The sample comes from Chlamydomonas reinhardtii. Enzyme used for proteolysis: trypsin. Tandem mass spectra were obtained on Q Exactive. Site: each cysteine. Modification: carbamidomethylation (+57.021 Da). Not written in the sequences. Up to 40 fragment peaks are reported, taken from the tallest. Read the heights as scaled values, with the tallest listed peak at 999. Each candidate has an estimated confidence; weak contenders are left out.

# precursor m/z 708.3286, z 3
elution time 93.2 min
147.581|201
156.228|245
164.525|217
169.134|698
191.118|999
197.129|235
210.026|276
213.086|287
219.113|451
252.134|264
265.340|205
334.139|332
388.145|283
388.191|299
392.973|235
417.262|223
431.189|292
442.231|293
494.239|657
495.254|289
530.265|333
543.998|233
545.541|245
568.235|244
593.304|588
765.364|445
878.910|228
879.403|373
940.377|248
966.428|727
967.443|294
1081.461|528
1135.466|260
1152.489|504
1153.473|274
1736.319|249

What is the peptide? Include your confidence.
{"AFDPVPATTAADSNGDVSTMR": 0.99}

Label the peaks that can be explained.
169.13 [internal PV-CO] | 191.12 [a2] | 197.13 [internal PV] | 213.09 [internal DP] | 219.11 [b2] | 334.14 [b3] | 388.15 [internal ADSN] | 431.19 [b4] | 442.23 [internal PATTA] | 494.24 [y4] | 530.27 [b5] | 568.24 [y11-NH3(2+)] | 593.30 [y5] | 765.36 [y7] | 879.40 [y8] | 966.43 [y9] | 1081.46 [y10] | 1135.47 [y11-NH3] | 1152.49 [y11]

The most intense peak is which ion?
You are looking at a2 at m/z 191.118, which corresponds to the first 2 residues (AF), charge 1+, minus CO.

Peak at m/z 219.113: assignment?
At m/z 219.113 the ion is b2, which denotes the first 2 residues (AF), charge 1+.